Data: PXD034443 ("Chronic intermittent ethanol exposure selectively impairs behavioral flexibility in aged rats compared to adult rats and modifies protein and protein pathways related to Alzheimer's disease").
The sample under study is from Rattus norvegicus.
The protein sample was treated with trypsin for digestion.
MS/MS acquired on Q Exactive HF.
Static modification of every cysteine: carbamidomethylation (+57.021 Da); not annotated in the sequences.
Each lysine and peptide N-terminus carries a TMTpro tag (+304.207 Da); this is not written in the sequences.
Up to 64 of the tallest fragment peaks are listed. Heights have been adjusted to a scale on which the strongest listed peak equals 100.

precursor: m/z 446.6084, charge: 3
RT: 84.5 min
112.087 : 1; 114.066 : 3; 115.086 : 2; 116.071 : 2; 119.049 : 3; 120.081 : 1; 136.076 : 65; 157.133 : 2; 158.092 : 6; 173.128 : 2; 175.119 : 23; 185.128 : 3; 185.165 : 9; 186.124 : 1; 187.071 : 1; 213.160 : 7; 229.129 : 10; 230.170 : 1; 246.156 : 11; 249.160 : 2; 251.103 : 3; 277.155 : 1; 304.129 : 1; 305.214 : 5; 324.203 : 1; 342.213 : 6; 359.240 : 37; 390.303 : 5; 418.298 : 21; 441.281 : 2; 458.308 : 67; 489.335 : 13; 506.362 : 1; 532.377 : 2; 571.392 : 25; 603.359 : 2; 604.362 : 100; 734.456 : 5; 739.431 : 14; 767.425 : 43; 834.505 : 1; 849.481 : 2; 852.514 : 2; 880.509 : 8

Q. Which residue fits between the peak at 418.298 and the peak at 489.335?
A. A gap of 71.037 fits alanine (A), residue mass 71.037.

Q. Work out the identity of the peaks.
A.
| m/z | ion |
|---|---|
| 112.087 | R-17 immonium |
| 136.076 | Y immonium |
| 157.133 | LA-28 internal |
| 158.092 | y1-17 |
| 175.119 | y1 |
| 185.128 | LA internal |
| 185.165 | LV-28 internal |
| 187.071 | AD internal |
| 213.160 | LV internal |
| 229.129 | y2-17 |
| 246.156 | y2 |
| 249.160 | YL-28 internal |
| 277.155 | YL internal |
| 305.214 | cleaved tag |
| 342.213 | y3-17 |
| 359.240 | y3 |
| 390.303 | a1 |
| 418.298 | b1 |
| 441.281 | y4-17 |
| 458.308 | y4 |
| 489.335 | b2 |
| 571.392 | y5 |
| 604.362 | b3 |
| 734.456 | y6 |
| 739.431 | a4 |
| 767.425 | b4 |
| 849.481 | y7 |
| 852.514 | a5 |
| 880.509 | b5 |

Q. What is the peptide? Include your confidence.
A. LADYLVLAR
Reliability: 99%
Alternative assignments: none found

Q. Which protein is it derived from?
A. Long-chain-fatty-acid--CoA ligase ACSBG1 (Acsbg1, Q924N5), residues 424 to 432.

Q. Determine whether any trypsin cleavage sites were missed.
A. No missed cleavages.

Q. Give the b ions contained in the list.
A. b1, b2, b3, b4 and b5.